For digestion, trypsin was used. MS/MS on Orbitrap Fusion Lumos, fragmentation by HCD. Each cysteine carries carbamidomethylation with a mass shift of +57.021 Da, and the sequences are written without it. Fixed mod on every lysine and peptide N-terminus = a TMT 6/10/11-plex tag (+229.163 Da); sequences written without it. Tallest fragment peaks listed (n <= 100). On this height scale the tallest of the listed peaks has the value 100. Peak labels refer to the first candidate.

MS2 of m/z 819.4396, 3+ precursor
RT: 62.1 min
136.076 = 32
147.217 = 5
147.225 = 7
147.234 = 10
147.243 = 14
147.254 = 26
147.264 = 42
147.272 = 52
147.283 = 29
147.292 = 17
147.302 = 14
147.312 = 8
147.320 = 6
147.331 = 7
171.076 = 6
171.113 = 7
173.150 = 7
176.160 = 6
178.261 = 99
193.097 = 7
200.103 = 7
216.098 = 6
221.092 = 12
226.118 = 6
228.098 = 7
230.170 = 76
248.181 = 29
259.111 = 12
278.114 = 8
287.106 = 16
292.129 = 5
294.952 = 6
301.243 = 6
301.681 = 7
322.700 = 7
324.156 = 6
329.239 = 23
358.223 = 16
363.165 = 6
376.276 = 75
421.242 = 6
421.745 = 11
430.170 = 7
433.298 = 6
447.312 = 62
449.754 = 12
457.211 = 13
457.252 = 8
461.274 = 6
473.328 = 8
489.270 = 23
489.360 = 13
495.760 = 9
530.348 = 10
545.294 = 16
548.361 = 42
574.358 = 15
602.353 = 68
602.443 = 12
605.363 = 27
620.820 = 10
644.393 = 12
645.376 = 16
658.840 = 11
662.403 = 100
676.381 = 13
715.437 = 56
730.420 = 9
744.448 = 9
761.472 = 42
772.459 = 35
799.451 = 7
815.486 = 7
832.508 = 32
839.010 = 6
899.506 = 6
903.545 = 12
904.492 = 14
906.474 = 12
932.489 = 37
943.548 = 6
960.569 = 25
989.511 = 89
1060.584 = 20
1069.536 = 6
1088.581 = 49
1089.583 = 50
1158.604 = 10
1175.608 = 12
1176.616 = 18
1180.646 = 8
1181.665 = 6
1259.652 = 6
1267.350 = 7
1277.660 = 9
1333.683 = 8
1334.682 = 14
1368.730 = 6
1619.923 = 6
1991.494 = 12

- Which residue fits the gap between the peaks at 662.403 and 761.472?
  The interval measures 99.069 and matches valine (V), residue mass 99.068.

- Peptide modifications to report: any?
  No, none.

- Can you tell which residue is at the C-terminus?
  K, that is, lysine.

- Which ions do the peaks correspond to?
  136.076 -> immonium Y; 171.113 -> int(LG); 193.097 -> int(GY-CO); 200.103 -> int(GAA); 216.098 -> int(NT); 221.092 -> int(GY); 230.170 -> whole tag; 278.114 -> int(GYG); 292.129 -> int(YGA); 301.243 -> a1; 322.700 -> y4-H2O++; 329.239 -> b1; 363.165 -> int(YGAA); 376.276 -> y1; 447.312 -> y2; 461.274 -> a2; 489.270 -> b2; 530.348 -> y3-H2O; 548.361 -> y3; 574.358 -> a3; 602.353 -> b3; 644.393 -> y4-H2O; 645.376 -> y4-NH3; 662.403 -> y4; 715.437 -> b4; 744.448 -> y5-NH3; 761.472 -> y5; 772.459 -> b5; 815.486 -> y6-NH3; 832.508 -> y6; 903.545 -> y7; 904.492 -> a6; 932.489 -> b6; 943.548 -> y8-NH3; 960.569 -> y8; 989.511 -> b7; 1060.584 -> a8; 1088.581 -> b8; 1089.583 -> b8 M+1; 1175.608 -> b9; 1180.646 -> y10; 1333.683 -> b11; 1368.730 -> y12

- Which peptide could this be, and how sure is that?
  1. VCLLGCGVSTGYGAAVNTAK | high